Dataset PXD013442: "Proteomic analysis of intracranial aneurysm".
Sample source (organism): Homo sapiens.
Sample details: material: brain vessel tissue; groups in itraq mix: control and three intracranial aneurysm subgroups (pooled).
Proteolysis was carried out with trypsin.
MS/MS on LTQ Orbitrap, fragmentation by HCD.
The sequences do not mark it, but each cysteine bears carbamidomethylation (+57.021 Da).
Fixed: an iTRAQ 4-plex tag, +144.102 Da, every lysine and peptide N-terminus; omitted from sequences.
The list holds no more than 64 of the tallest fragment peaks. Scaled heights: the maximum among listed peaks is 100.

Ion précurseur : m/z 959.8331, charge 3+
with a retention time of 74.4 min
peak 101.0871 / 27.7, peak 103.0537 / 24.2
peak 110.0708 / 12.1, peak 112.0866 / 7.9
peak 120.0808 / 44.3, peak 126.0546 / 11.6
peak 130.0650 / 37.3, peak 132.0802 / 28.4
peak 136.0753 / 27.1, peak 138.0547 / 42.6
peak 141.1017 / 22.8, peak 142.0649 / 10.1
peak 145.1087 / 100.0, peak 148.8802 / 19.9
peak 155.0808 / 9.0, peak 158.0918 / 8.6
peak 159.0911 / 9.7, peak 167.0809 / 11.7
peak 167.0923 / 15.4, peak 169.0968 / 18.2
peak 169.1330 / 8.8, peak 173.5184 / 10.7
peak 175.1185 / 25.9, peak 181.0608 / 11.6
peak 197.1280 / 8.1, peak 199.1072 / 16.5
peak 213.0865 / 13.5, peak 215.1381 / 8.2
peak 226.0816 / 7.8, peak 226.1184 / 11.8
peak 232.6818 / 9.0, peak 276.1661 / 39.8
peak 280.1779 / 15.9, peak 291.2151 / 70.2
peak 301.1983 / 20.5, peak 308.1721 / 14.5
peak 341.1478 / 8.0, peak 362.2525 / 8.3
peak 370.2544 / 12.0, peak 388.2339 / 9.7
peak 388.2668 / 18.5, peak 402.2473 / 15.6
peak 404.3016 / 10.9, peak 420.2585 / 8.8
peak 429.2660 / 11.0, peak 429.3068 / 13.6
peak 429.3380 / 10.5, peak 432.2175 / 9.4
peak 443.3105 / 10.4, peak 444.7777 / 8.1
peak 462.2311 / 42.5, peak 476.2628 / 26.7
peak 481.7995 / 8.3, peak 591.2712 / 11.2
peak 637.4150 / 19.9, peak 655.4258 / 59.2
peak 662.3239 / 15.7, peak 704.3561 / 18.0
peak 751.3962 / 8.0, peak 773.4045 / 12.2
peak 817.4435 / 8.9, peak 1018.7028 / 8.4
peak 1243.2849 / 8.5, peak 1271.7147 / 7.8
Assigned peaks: 112.09 is imm R-NH3, 136.08 is imm Y, 145.11 is whole tag, 158.09 is y(1)-NH3, 159.09 is imm W, 175.12 is y(1), 276.17 is y(2), 280.18 is a(1), 308.17 is b(1), 341.15 is internal PEN, 462.23 is y(4), 476.26 is b(3), 481.80 is b(6)++, 591.27 is y(5), 655.43 is internal PALTK, 704.36 is y(6), 773.40 is b(11)++, 817.44 is y(7)
Best candidate: YPALTKPENQDIDWTLLEGETR (prob. 0.90)
PTMs: only the fixed ones; Chemical formula: C123[13C]6H201N31[15N]2O41; Precursor mass error: -0.9 ppm; Intensity explained: 37%; Cleavages seen: 10 of 21; Organism: Homo sapiens; Precursor neutral mass: 2876.477 Da; Stretches of unproven order: P2-A3, L4-K6, P7-D11, I12-T15, G19-E20